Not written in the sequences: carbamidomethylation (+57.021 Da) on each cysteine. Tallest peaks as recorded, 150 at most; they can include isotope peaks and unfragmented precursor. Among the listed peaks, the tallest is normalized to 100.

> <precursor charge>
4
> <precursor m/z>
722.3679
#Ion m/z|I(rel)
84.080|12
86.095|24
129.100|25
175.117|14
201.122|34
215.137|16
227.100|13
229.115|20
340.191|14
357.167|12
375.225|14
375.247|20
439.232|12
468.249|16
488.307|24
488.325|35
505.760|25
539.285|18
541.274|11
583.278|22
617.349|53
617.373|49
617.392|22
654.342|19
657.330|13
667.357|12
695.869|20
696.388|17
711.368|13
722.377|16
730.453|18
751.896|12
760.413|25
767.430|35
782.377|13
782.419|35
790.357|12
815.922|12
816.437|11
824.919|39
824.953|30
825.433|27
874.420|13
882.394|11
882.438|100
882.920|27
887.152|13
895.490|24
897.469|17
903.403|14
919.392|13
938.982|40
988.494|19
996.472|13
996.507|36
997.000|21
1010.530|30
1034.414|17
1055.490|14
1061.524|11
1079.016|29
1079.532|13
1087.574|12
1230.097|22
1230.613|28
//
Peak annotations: y1 +R at 175.117 | y4 +IVT at 488.325 | y5 +E at 617.373 | y6 +I at 730.453 | y9 +ENN at 1087.574 | y11^2 +FR at 695.869 | y13^2 +EE at 824.919 | y14^2 +D at 882.438 | y15^2 +L at 938.982 | y16^2 +D at 996.472 | y20^2 at 1230.097 | b2 +LD at 229.115 | b6 at 654.342 | b7 +L at 767.430 | b8 +Q at 895.490 | b9 +D at 1010.530 | b9^2 at 505.760 | b18^2 at 1079.016 | y12-17^2 at 751.896 | y13-18^2 at 815.922 | a2 at 201.122 | int. PELQ at 468.249 | K-17 immonium at 84.080 | L/I immonium at 86.095
Top hit: LDAKPELQDLDEEFRENNIEIVTR, 0.99
Share of listed intensity explained: 46% | Bonds covered: 14 of 23 | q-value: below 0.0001 | Source protein: WASH complex subunit 5 (WASHC5, Q12768) | Protein positions: 71-94 | Organism: Homo sapiens | Precursor neutral mass: 2885.442 Da | Residues the ladder does not order: L1-D2, A3-K4, P5-E6, F14-R15, E16-N18, I21-T23

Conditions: Sample source (organism): Homo sapiens. Enzyme: trypsin. The measurements were made on TripleTOF 5600.